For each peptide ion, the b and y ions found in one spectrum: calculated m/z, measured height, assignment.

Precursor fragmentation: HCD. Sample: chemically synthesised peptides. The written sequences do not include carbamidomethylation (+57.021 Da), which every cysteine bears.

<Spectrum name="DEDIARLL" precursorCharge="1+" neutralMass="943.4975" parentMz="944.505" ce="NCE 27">
<mz>360.104 401.287 472.324 473.188 544.225 585.408 700.326 700.435 813.410 829.478</mz>
<intensity>180 50 60 110 50 999 230 200 190 809</intensity>
<ann>"b3" "y3" "y4" "b4" "b5" "y5" "b6" "y6" "b7" "y7"</ann>
</Spectrum>

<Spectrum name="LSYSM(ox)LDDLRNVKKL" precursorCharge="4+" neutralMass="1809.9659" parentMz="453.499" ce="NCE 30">
<mz>132.102 201.123 260.197 290.868 329.210 364.187 379.256 388.292 405.247 435.798 451.219 454.259 483.269 493.311 537.624 550.825 560.631 566.635 598.254 607.367 680.884 724.401 805.932 870.588 1100.642 1213.726</mz>
<intensity>190 240 509 30 20 20 70 80 20 649 100 110 120 210 120 539 60 20 40 609 240 999 20 30 40 40</intensity>
<ann>"y1" "b2" "y2" "y7^3" "y8^3" "b3" "y6^2" "y3" "y10^3" "y7^2" "b4" "y11^3" "y12^3" "y8^2" "y13^3" "y9^2" "b14^3" "y14^3" "b5" "y10^2" "y11^2" "y12^2" "y13^2" "y7" "y9" "y10"</ann>
</Spectrum>

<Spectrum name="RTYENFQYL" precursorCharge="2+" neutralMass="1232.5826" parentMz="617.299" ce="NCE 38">
<mz>132.102 258.156 295.165 332.656 421.219 550.262 664.305 811.373 939.432 1102.495</mz>
<intensity>140 30 220 20 200 310 999 390 440 30</intensity>
<ann>"y1" "b2" "y2" "b5^2" "b3" "b4" "b5" "b6" "b7" "b8"</ann>
</Spectrum>

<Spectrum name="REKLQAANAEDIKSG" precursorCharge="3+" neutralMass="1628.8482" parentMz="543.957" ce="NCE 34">
<mz>163.071 264.169 286.151 291.166 328.198 363.716 399.235 404.250 414.246 456.257 491.775 519.277 527.330 556.296 613.810 648.320 655.389 670.352 719.357 726.426 797.463 833.400 904.437 911.506 975.474 1226.612</mz>
<intensity>150 20 90 330 30 120 140 140 80 110 140 130 80 100 999 100 130 50 70 90 110 70 40 40 20 160</intensity>
<ann>"y2" "b4^2" "b2" "y3" "b5^2" "b6^2" "b7^2" "y4" "b3" "b8^2" "b9^2" "y5" "b4" "b10^2" "b11^2" "y6" "b5" "b12^2" "y7" "b6" "b7" "y8" "y9" "b8" "y10" "b11"</ann>
</Spectrum>

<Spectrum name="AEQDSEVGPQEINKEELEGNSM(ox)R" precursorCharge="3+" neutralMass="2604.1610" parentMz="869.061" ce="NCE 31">
<mz>175.119 201.087 322.154 329.146 409.186 444.173 523.229 531.205 580.251 604.782 660.247 661.804 709.293 718.346 782.867 822.377 846.896 895.423 923.934 951.420 973.468 1037.989 1080.463 1081.505 1098.998 1139.019 1203.048 1208.558 1322.600 1435.685 1564.727 1789.839 1846.860</mz>
<intensity>100 460 20 170 60 170 60 70 360 70 110 90 240 80 90 190 40 350 999 210 420 110 210 280 30 210 50 100 170 50 40 20 10</intensity>
<ann>"y1" "b2" "y2" "b3" "y3" "b4" "y4" "b5" "y5" "y10^2" "b6" "y11^2" "y6" "y12^2" "y13^2" "y7" "y14^2" "y15^2" "y16^2" "y8" "y17^2" "y18^2" "y9" "y19^2" "b20^2" "y20^2" "y21^2" "y10" "y11" "y12" "y13" "y15" "y16"</ann>
</Spectrum>

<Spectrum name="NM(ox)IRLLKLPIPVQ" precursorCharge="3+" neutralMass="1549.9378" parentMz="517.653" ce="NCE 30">
<mz>147.076 246.145 262.086 343.198 443.271 499.813 548.339 604.881 644.355 653.407 702.942 757.439 885.534 998.618 1095.671</mz>
<intensity>999 80 80 180 20 100 300 350 20 60 160 170 60 100 20</intensity>
<ann>"y1" "y2" "b2" "y3" "b7^2" "b8^2" "b9^2" "b10^2" "b5" "b11^2" "b12^2" "b6" "b7" "b8" "b9"</ann>
</Spectrum>

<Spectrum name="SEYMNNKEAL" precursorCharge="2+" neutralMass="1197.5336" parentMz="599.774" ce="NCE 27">
<mz>132.102 203.139 217.082 380.145 410.205 460.277 491.737 498.708 511.186 534.227 574.320 688.362 739.272 819.403 867.367 982.466 996.409 1067.446</mz>
<intensity>430 340 999 569 20 110 370 120 50 90 180 669 60 669 30 879 509 490</intensity>
<ann>"y1" "y2" "b2" "b3" "y7^2" "y4" "y8^2" "b8^2" "b4" "b9^2" "y5" "y6" "b6" "y7" "b7" "y8" "b8" "b9"</ann>
</Spectrum>

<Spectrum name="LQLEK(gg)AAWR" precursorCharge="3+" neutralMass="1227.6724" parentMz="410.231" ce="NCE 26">
<mz>175.119 216.621 242.150 252.140 355.234 361.198 373.209 432.235 484.277 494.272 503.272 726.414 745.410 874.453</mz>
<intensity>200 20 709 20 130 500 260 869 100 380 999 20 260 160</intensity>
<ann>"y1" "y3^2" "b2" "y4^2" "b3" "y2" "y5^2" "y3" "b4" "y7^2" "y4" "b5" "y5" "y6"</ann>
</Spectrum>

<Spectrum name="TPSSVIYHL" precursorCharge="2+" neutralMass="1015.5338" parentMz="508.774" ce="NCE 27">
<mz>132.102 199.108 269.161 286.140 373.172 432.224 443.227 458.250 472.240 545.308 585.324 644.377 731.409 748.388 818.441 915.493</mz>
<intensity>300 270 270 50 30 190 150 999 40 200 50 160 240 60 579 90</intensity>
<ann>"y1" "b2" "y2" "b3" "b4" "y3" "b8^2" "y8^2" "b5" "y4" "b6" "y5" "y6" "b7" "y7" "y8"</ann>
</Spectrum>